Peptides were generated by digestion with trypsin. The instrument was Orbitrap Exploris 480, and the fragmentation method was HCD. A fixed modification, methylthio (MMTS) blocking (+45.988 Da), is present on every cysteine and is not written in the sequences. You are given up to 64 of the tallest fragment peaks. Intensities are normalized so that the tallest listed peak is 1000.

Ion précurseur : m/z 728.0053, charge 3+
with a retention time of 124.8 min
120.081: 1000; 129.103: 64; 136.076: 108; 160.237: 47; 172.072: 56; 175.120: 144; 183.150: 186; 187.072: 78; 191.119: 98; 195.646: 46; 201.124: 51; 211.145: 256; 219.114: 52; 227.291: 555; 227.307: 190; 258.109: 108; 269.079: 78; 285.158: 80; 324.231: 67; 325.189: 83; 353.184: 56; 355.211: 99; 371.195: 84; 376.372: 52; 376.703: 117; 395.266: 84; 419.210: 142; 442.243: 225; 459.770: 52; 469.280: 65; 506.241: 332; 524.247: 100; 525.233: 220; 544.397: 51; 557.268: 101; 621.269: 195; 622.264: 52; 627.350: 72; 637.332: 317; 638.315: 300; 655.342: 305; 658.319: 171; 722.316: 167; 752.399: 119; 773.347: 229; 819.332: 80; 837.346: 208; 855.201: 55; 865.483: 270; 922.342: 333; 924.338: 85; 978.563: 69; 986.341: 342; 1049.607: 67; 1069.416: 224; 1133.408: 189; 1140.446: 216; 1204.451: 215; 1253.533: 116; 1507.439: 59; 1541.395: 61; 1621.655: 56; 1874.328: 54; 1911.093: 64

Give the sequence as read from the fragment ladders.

For precursor m/z 728.0053 and charge 3+: neutral mass 2180.994 Da.

We read the y series from the C-terminus, starting from water plus a proton (19.018):
y1 175.120: +156.102 = R
y3 419.210: +244.090 = perhaps M(+15.99) + P (order unknown)
y4 506.241: +87.031 = S
y5 621.269: +115.028 = D
y6 722.316: +101.047 = T
y7 837.346: +115.030 = D
y8 986.341: +148.995 = C(+45.99)
y9 1133.408: +147.067 = F
y10 1204.451: +71.043 = A
Interval from the last y ion to the full peptide (MH+): 977.55 = a gap, left open

b series read N-terminus first; origin at a proton (1.007):
b? 187.072: +186.065 = perhaps W, or A + D, or E + G (order unknown)
b? 258.109: +71.037 = A
b? 371.195: +113.086 = L/I
b? 655.342: +284.147 = perhaps F + H, or Q + R (order unknown)
b? 752.399: +97.057 = P
b? 865.483: +113.084 = L/I
b? 978.563: +113.080 = L/I
b? 1049.607: +71.044 = A

From these steps alone: (186.065 Da)AL(284.147 Da)PLLAFCDTDS(244.090 Da)R. L = Leu or Ile.

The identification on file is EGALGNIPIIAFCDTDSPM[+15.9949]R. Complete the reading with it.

The gap of 186.065 is EG, calculated 186.064.
The gap of 284.147 is GNI, calculated 284.148.
The gap of 244.090 is PM[+15.9949], calculated 244.088.
The peptide's calculated mass is 2180.990 Da.

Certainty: 99%
Matched peaks: {"120.081": "F immonium", "172.072": "internal-GN", "175.120": "y1", "183.150": "internal-IP-CO", "187.072": "b2", "191.119": "internal-AF-CO", "211.145": "internal-IP", "219.114": "internal-AF", "258.109": "b3", "285.158": "internal-LGN", "324.231": "internal-IPI", "325.189": "internal-NIP", "353.184": "b4-H2O", "355.211": "y3-CH4SO", "371.195": "b4", "395.266": "internal-PIIA", "419.210": "y3", "442.243": "y4-CH4SO", "506.241": "y4", "524.247": "b6-H2O", "525.233": "b6-NH3", "557.268": "y5-CH4SO", "621.269": "y5", "627.350": "a7", "637.332": "b7-H2O", "638.315": "b7-NH3", "655.342": "b7", "658.319": "y6-CH4SO", "722.316": "y6", "752.399": "b8", "773.347": "y7-CH4SO", "819.332": "y7-H2O", "837.346": "y7", "865.483": "b9", "922.342": "y8-CH4SO", "978.563": "b10", "986.341": "y8", "1049.607": "b11", "1069.416": "y9-CH4SO", "1133.408": "y9", "1140.446": "y10-CH4SO", "1204.451": "y10", "1253.533": "y11-CH4SO"}